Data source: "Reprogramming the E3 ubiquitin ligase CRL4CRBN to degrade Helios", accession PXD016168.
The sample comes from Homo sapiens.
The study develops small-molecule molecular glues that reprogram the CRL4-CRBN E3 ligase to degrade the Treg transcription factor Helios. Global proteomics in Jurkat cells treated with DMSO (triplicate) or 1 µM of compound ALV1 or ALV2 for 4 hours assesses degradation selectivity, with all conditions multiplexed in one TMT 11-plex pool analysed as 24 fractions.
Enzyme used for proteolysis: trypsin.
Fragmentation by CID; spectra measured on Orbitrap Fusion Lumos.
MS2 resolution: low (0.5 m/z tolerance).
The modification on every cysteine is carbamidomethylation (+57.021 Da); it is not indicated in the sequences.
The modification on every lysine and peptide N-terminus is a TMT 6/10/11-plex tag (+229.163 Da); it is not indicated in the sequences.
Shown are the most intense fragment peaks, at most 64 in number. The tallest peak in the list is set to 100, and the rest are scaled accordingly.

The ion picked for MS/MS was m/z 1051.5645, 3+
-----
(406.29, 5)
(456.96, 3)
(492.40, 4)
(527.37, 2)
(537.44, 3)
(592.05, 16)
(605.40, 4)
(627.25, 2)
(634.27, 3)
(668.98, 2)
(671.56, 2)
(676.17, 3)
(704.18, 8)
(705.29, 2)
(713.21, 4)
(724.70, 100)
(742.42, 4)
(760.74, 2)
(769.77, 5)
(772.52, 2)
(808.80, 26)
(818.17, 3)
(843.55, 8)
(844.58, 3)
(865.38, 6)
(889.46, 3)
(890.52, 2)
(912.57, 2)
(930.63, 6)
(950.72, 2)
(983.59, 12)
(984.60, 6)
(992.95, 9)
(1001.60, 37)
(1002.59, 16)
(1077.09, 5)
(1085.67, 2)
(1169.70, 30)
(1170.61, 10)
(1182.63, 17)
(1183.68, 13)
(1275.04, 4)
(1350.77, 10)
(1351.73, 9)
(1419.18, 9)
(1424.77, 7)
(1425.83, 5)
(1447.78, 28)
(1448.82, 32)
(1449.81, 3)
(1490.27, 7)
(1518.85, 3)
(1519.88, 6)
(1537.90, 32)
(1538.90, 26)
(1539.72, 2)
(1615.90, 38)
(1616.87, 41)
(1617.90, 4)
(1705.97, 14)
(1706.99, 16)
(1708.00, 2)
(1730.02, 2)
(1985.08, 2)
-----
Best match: SPLGSTASAPAPSALPAPPAPPVFHGMLER (very strong, 99%)
Error: +0.8 ppm; Bond coverage: 19 of 29; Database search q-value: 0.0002; Observed mass: 3151.672 Da
Fragment matches: 527.37 [b3] | 592.05 [y10++] | 605.40 [y5] | 671.56 [b5] | 724.70 [y13++] | 742.42 [y6] | 769.77 [b15++] | 772.52 [b6] | 808.80 [y15++] | 818.17 [b16++] | 843.55 [b7] | 889.46 [y7] | 912.57 [b8-H2O] | 930.63 [b8] | 950.72 [b19++] | 983.59 [b9-H2O or y19-H2O++] | 992.95 [y19++] | 1001.60 [b9] | 1002.59 [b9 13C] | 1085.67 [y9] | 1169.70 [b11] | 1170.61 [b11 13C] | 1182.63 [y10] | 1183.68 [y10 13C] | 1275.04 [b25++] | 1350.77 [y12] | 1351.73 [y12 13C] | 1419.18 [y29++] | 1424.77 [b14] | 1425.83 [b14 13C] | 1447.78 [y13] | 1518.85 [y14] | 1519.88 [b15-H2O] | 1537.90 [b15] | 1538.90 [b15 13C] | 1615.90 [y15] | 1616.87 [y15 13C] | 1705.97 [b17] | 1706.99 [b17 13C]